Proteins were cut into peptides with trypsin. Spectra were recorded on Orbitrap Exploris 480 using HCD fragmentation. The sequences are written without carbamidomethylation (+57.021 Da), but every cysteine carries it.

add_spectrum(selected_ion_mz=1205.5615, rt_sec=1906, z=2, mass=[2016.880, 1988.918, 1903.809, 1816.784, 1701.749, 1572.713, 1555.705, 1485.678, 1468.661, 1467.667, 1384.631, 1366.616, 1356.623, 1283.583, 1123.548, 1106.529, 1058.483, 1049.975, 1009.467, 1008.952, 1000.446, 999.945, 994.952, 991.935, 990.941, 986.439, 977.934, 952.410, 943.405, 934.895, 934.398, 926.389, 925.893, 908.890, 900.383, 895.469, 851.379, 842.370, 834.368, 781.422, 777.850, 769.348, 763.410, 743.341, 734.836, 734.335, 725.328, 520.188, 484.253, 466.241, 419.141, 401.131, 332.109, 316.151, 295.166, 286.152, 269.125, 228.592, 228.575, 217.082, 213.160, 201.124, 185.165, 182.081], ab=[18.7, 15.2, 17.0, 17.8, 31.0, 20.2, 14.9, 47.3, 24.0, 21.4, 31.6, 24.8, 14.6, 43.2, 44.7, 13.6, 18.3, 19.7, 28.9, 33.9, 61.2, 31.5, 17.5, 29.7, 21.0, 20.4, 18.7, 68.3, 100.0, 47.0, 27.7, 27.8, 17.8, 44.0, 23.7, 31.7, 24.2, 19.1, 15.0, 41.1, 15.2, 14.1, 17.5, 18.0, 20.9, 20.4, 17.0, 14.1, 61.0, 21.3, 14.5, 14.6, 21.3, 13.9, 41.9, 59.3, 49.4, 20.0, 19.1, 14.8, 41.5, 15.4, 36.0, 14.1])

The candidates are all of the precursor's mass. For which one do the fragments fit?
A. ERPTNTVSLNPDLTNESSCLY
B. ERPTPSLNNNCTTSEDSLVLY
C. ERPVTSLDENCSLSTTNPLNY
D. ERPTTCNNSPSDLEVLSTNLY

(B)

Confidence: 0.99
Interpreted peaks: 182.081 (y1); 185.165 (internal-LV-CO); 201.124 (internal-SL); 213.160 (internal-LV); 217.082 (internal-SE); 269.125 (b2-NH3); 286.152 (b2); 295.166 (y2); 316.151 (internal-DSL); 332.109 (internal-SED); 419.141 (internal-SEDS); 466.241 (b4-H2O); 484.253 (b4); 734.335 (b13-H2O^2); 734.836 (b13-NH3^2); 743.341 (b13^2); 763.410 (b7-H2O); 777.850 (b14-H2O^2); 781.422 (b7); 842.370 (b15-H2O^2); 851.379 (b15^2); 895.469 (b8); 900.383 (b16-NH3^2); 908.890 (b16^2); 943.405 (b17-H2O^2); 952.410 (b17^2); 999.945 (b18-H2O^2); 1000.446 (b18-NH3^2); 1008.952 (b18^2); 1049.975 (b19-NH3^2); 1058.483 (b19^2); 1106.529 (b10-NH3); 1123.548 (b10); 1283.583 (b11); 1366.616 (b12-H2O); 1384.631 (b12); 1467.667 (b13-H2O); 1468.661 (b13-NH3); 1485.678 (b13); 1572.713 (b14); 1701.749 (b15); 1816.784 (b16); 1903.809 (b17); 2016.880 (b18)